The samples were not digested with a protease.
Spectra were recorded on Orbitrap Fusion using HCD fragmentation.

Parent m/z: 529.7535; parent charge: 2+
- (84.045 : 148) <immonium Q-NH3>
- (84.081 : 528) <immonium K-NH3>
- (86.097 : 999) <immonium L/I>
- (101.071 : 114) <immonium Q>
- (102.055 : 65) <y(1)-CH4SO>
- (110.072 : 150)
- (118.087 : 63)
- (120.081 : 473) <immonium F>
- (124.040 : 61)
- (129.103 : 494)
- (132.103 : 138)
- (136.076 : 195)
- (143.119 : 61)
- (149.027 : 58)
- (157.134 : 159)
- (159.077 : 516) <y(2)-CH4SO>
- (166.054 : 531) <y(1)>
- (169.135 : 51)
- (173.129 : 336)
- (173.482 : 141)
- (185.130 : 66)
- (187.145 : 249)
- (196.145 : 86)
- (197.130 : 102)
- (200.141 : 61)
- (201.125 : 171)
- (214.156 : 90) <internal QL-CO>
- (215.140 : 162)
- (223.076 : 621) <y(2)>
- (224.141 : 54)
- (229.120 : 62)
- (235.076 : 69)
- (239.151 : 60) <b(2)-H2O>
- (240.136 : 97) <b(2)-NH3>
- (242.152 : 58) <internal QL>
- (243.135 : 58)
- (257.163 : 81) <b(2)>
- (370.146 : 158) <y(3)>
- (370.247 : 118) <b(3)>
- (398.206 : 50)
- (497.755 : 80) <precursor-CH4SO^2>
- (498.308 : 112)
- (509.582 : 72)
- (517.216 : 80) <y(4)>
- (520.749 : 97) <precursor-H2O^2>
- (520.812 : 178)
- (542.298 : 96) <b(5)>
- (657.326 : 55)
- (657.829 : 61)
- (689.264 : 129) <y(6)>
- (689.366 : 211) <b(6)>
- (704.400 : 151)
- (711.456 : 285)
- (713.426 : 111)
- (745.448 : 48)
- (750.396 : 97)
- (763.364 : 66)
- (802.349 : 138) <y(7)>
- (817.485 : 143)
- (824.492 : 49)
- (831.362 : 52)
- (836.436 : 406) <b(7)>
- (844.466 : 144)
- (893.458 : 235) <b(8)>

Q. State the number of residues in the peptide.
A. Its length is 9 residues.

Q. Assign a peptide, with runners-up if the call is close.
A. KQLGDFFGM(+15.99) (prob. 0.99)

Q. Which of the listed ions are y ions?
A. y1, y2, y3, y4, y6 and y7.

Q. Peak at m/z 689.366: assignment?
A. The signal at m/z 689.366 corresponds to b(6), namely the first 6 residues (KQLGDF), charge 1+.

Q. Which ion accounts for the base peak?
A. Assignment for m/z 86.097: immonium L/I, i.e. the immonium ion of leucine or isoleucine.

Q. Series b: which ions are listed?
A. b2, b3, b5, b6, b7 and b8.